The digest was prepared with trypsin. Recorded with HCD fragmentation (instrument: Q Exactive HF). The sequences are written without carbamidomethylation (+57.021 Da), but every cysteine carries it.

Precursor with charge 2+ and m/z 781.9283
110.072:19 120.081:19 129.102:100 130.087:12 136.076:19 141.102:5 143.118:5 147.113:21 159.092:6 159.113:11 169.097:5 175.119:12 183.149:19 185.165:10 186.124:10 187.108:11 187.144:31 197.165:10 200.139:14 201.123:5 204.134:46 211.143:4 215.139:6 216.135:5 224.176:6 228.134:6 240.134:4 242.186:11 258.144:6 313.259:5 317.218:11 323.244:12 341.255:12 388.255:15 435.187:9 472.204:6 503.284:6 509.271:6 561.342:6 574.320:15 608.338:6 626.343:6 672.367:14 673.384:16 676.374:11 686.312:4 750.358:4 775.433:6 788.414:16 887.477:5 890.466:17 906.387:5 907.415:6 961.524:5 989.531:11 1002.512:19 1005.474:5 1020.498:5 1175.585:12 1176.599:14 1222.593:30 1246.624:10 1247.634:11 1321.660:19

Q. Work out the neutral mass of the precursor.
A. Result 1561.842 Da; calc: (m/z − 1.00728) × 2.

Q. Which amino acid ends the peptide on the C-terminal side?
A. It is lysine (K).

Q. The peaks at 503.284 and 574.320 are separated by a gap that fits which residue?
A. The observed gap, 71.036, agrees with the residue mass of alanine (A), 71.037.

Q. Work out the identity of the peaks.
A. y1-H2O (129.102), y1-NH3 (130.087), Y immonium (136.076), y1 (147.113), y2-H2O (186.124), y2-NH3 (187.108), y2 (204.134), b2-H2O (224.176), b2 (242.186), a3 (313.259), y3 (317.218), b3-H2O (323.244), b3 (341.255), y4 (388.255), internal-VGYD (435.187), y5 (503.284), b5 (561.342), y6 (574.320), y7 (673.384), b6 (676.374), b7 (775.433), y8 (788.414), y9 (887.477), b8 (890.466), b9 (989.531), y10 (1002.512), b11 (1175.585), y12 (1222.593), b12 (1246.624), b12 13C (1247.634), y13 (1321.660)

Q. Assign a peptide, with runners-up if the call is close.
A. KLVGYDVDVADAIGK
Probability correct: 99%

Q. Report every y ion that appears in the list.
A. y1, y2, y3, y4, y5, y6, y7, y8, y9, y10, y12 and y13.